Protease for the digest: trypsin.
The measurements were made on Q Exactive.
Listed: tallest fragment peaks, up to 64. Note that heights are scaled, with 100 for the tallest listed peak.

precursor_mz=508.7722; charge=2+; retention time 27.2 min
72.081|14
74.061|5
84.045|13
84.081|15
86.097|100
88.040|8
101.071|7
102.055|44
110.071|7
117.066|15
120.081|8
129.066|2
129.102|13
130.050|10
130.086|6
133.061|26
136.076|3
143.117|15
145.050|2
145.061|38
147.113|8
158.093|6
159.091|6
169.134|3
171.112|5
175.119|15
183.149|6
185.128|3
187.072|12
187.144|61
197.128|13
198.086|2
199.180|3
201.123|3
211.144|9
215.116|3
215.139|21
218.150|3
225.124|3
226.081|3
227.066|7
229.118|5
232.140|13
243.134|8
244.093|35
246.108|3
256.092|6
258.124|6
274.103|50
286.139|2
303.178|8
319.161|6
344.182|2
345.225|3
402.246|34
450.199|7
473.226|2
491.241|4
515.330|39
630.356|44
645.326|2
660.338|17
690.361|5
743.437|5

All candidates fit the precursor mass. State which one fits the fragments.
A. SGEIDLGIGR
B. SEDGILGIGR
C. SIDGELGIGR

Candidate A. The number of matched b and y ions is 9 for A, 5 for B and 6 for C.

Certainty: 99%
Labelled peaks:
- 84.045: imm. E-H2O
- 86.097: imm. L/I
- 88.040: imm. D
- 102.055: imm. E
- 117.066: a2
- 143.117: int. LG-CO
- 145.061: b2
- 158.093: y1-NH3
- 171.112: int. LG
- 175.119: y1
- 187.072: int. GE
- 201.123: int. ID-CO
- 215.116: y2-NH3
- 215.139: int. EI-CO
- 225.124: int. EI-H2O
- 229.118: int. ID
- 232.140: y2
- 243.134: int. EI
- 246.108: a3
- 256.092: b3-H2O
- 274.103: b3
- 286.139: int. DLG
- 345.225: y3
- 402.246: y4
- 515.330: y5
- 630.356: y6
- 743.437: y7